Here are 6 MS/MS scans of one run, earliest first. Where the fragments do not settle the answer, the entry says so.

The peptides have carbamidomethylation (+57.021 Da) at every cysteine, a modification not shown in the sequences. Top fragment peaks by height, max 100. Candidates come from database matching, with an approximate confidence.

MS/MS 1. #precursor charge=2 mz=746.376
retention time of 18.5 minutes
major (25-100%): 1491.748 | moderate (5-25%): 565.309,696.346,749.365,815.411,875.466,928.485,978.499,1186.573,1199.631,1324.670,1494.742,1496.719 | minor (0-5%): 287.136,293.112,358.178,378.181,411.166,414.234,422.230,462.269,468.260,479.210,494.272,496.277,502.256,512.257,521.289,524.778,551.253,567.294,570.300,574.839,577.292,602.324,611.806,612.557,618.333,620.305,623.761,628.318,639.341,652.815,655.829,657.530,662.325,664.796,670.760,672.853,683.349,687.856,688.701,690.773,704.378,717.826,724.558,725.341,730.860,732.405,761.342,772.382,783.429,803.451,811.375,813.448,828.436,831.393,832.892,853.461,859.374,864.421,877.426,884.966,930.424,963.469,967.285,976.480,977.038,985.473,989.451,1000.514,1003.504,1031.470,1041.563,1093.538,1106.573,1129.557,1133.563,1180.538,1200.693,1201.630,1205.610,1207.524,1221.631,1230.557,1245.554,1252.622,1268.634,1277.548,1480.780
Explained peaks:
ion	m/z
b2	293.112
y4	462.269
y9++	521.289
y5	577.292
y12-H2O++	655.829
y6-H2O	696.346
y7	815.411
y8	928.485
y9	1041.563
y11	1199.631
prec	1491.748
Potential peptides:
- YEASILTHDSSIR - 90%

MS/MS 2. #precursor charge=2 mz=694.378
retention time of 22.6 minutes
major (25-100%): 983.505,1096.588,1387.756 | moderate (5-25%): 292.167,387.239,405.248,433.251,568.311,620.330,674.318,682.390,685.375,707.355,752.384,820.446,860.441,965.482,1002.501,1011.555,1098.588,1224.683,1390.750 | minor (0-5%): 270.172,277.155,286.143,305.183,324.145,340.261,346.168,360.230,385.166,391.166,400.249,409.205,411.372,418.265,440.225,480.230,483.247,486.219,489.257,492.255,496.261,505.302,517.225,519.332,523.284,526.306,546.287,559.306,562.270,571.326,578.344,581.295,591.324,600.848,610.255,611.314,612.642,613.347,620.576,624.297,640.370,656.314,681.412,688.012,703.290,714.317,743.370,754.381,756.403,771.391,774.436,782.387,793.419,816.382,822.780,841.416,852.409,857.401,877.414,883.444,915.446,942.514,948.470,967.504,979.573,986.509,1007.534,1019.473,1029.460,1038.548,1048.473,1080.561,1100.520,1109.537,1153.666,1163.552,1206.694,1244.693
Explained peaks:
ion	m/z
int IY	277.155
b2	292.167
y3	305.183
b3-H2O	387.239
y4-H2O	400.249
b3	405.248
y4	418.265
y9-H2O++	483.247
y9++	492.255
y5	505.302
b4	568.311
y6	620.330
prec-H2O++	685.375
y7	707.355
y8	820.446
b7	883.444
y9-H2O	965.482
y9	983.505
y10	1096.588
y11-H2O	1206.694
y11	1224.683
Potential peptides:
- YKIYLSDSLTGK - 99%

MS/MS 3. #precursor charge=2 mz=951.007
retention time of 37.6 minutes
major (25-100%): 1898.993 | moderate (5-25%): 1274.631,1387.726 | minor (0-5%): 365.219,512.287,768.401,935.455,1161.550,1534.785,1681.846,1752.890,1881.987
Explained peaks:
ion	m/z
b9	1161.550
b10	1274.631
Potential peptides:
- RHFTIDDFEIGRPLGK - 60%

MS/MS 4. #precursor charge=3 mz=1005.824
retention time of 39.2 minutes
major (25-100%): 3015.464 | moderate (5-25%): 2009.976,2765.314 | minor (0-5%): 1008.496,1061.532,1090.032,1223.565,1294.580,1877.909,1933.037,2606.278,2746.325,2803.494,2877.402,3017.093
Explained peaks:
ion	m/z
y10	1223.565
y11	1294.580
y25	2765.314
prec	3015.464
Potential peptides:
- HLCGGSIIGNQWILTAAHCFYGVESPK - 60%

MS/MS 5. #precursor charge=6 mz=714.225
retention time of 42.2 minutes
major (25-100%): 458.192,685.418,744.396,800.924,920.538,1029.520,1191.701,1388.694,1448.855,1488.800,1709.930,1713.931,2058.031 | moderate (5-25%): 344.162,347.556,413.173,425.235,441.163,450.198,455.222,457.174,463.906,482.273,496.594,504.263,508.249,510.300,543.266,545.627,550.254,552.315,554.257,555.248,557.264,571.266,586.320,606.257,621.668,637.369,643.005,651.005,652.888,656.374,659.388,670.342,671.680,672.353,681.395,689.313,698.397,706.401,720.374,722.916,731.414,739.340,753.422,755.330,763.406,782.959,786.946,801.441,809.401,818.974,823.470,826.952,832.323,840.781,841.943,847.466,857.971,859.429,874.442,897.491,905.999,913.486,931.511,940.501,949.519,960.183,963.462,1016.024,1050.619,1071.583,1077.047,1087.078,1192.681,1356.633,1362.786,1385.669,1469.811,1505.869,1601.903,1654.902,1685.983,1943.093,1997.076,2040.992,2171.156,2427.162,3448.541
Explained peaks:
ion	m/z
int RPVE	482.273
b13+++	496.594
y9++	510.300
y10-NH3++	552.315
y12++	652.888
y13++	681.395
b13++	744.396
y15++	753.422
b14++	800.924
y16++	826.952
y18-NH3++	897.491
y18++	905.999
y8	920.538
y19-H2O++	940.501
y19++	949.519
b18++	1029.520
b19-H2O++	1077.047
y11	1191.701
b12	1388.694
y15-NH3	1488.800
y15	1505.869
y17	1709.930
b15	1713.931
y20	1997.076
b18-NH3	2040.992
b18	2058.031
b19	2171.156
Potential peptides:
- MTDKNFLGRPVEVLLNDDLIVSTGFGSGLATVHVTTVVHK - 90%

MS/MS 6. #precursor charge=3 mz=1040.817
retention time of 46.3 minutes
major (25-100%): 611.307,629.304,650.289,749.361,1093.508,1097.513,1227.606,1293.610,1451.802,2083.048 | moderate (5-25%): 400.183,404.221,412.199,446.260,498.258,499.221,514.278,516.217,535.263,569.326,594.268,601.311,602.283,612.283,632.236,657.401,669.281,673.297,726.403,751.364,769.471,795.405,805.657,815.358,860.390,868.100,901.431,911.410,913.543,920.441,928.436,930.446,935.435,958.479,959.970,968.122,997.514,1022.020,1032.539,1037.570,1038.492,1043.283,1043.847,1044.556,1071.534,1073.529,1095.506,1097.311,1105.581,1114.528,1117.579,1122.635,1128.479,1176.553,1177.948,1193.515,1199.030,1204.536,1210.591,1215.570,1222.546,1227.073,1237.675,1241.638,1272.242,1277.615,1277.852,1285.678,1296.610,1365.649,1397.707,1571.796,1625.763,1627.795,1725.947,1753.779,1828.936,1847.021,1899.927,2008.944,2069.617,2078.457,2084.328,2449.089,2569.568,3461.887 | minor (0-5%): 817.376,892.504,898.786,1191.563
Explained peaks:
ion	m/z
y4	404.221
y5	535.263
y6	650.289
b7	669.281
y7	749.361
b9	911.410
y8	935.435
y10	1093.508
y11-H2O	1204.536
b11	1210.591
y11	1222.546
Potential peptides:
- [Gln->pyro-Glu]-QSVGNEAEIWLGLNDM[Oxidation]AAEGTWVDMTGAR - 90%

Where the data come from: The sample under study is from Homo sapiens. The study asks which factors drive structural valve deterioration of bioprosthetic heart valves fixed with ethylene glycol diglycidyl ether (EGDE) instead of glutaraldehyde. Proteomes of EGDE-treated bioprosthetic valves explanted because of structural valve deterioration were compared with native aortic valves excised for calcific aortic valve disease. Digestion: trypsin. The instrument used was maXis.